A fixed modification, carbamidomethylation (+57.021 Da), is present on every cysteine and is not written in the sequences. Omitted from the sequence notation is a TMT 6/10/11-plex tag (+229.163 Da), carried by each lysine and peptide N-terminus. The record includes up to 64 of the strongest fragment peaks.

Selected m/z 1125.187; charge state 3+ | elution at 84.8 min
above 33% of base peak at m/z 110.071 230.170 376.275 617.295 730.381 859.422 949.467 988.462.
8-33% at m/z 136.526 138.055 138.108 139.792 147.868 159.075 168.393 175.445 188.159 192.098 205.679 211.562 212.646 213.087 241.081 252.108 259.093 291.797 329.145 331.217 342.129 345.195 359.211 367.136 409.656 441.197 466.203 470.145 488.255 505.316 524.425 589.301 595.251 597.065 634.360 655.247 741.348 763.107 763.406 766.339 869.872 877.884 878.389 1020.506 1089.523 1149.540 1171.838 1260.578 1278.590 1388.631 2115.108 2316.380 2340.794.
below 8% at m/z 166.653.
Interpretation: EEELEETGNQHNDVEIEEAGEEEEK 99%
PTMs: only the fixed ones
Elemental formula: C133[13C]8H219N33[15N]2O60
Calculated mass: 3372.5371 Da
Matched intensity: 72%
Taxon: Homo sapiens
Observed mass: 3372.539 Da
Fragment assignments: 376.28 -> y1, 505.32 -> y2, 634.36 -> y3, 763.41 -> y4, 949.47 -> y6, 1020.51 -> y7, 1149.54 -> y8, 1278.59 -> y9, 359.21 -> b1, 488.26 -> b2, 617.30 -> b3, 730.38 -> b4, 859.42 -> b5, 988.46 -> b6, 1089.52 -> b7, 1260.58 -> b9, 1388.63 -> b10, 877.88 -> b13²⁺, 331.22 -> a1, 589.30 -> a3, 159.08 -> internal TG, 241.08 -> internal EE-H2O, 252.11 -> internal HN, 259.09 -> internal EE, 329.15 -> internal NDV, 367.14 -> internal HND, 466.20 -> internal HNDV, 110.07 -> imm. H, 230.17 -> tag ion, 878.39 -> b13²⁺ 13C

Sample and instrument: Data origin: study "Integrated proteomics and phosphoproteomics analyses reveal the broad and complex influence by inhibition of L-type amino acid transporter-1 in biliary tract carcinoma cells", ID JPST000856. The sample derives from Homo sapiens. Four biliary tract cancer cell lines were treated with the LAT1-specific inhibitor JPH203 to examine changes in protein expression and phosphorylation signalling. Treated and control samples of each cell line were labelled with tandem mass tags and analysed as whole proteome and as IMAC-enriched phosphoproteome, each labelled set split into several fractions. Sample conditions: strain: KKU-100; material: biliary tract cancer cells; extract: whole proteome. The proteins had been digested by trypsin. MS/MS acquired on Q Exactive.